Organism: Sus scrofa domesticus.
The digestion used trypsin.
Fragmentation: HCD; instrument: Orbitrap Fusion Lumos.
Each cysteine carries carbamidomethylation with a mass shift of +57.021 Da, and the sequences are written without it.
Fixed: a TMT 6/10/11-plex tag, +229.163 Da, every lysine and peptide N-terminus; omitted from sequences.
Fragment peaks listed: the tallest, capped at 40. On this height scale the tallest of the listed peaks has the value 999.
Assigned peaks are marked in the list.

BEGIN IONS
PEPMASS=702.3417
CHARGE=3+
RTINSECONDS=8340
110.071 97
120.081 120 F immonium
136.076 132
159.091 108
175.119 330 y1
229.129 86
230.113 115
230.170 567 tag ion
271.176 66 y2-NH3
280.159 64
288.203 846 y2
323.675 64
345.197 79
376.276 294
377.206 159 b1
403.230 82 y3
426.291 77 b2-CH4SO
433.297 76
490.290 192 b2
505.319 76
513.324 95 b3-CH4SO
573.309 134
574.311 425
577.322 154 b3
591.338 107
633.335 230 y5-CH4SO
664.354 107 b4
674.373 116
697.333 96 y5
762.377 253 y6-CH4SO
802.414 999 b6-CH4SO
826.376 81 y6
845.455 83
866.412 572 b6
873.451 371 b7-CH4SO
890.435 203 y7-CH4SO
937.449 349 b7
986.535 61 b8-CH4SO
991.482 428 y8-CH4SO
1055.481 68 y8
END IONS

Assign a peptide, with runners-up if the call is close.
M[+15.9949]LSSSDAITQEFM[+15.9949]DLR
Estimated probability: 0.99
Also possible: none in contention

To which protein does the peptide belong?
Microtubule-actin cross-linking factor 1 (A0A4X1VUN3), residues 1405 to 1420 (other genes whose proteins hold it: 67).

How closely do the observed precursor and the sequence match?
The mass error is +0.6 ppm, as the calculated m/z is 702.3413.

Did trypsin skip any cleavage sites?
There are none.